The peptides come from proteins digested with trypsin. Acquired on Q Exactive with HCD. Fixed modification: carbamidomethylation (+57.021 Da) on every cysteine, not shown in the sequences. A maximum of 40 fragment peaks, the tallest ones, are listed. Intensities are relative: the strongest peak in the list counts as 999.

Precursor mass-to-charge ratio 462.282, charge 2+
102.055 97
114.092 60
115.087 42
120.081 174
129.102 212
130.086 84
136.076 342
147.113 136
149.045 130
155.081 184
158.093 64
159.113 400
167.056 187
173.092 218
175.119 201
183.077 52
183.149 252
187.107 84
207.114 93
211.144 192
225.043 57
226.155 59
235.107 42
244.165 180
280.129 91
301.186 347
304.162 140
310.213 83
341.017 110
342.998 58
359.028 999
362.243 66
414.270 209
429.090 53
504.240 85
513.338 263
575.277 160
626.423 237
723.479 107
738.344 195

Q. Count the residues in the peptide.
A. The peptide has 9 residues.

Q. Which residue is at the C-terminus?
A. Lysine, symbol K.

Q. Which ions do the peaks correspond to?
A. {"147.113": "y1", "244.165": "y2", "301.186": "y3", "414.270": "y4", "513.338": "y5", "626.423": "y6", "723.479": "y7", "362.243": "y7^2", "129.102": "y1-H2O", "130.086": "y1-NH3", "226.155": "y2-H2O", "183.077": "b2-H2O", "280.129": "b3-H2O", "102.055": "a1", "173.092": "a2", "310.213": "internal-PLV"}

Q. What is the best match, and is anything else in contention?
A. EAPLVLGPK
How sure: 0.99

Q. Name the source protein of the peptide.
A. SET and MYND domain containing, arthropod-specific, member 2 (SmydA-2, Q9VVV8), residues 76 to 84; it is shared, with other genes numbering 1.

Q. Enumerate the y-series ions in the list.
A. y1, y2, y3, y4, y5, y6 and y7.

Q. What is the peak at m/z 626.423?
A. m/z 626.423 is labelled y6, which refers to the last 6 residues (LVLGPK), charge 1+.